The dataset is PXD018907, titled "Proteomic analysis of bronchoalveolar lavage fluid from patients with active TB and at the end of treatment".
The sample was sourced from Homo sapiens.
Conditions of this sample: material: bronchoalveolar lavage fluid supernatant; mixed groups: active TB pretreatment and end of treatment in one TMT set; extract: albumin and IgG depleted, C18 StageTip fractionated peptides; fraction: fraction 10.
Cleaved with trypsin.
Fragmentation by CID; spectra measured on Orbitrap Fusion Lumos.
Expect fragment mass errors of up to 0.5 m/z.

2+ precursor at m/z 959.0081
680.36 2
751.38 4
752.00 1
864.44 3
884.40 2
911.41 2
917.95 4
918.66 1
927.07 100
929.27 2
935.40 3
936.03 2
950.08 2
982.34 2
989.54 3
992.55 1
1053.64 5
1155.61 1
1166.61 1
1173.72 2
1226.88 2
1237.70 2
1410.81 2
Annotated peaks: 1053.64 is y10, 1237.70 is y12, 680.36 is b4, 751.38 is b5, 864.44 is b6, 935.40 is b7, 992.55 is b8, 1155.61 is b9, 1226.88 is b10, 1410.81 is b12, 950.08 is parent-H2O(2+)
Suggested sequence: (tmt)-SYTVAIAGYALAQM(ox)GR
Confidence: confident
Monoisotopic mass: 1916.0029 Da; Error: -0.6 ppm; Explained intensity: 19%; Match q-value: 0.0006; From protein: Complement C3 (C3, P01024); Residues: 1186-1201; Species: Homo sapiens; Neutral mass: 1916.002 Da; Order taken from the database: S1-V4, L11-A12, Q13-R16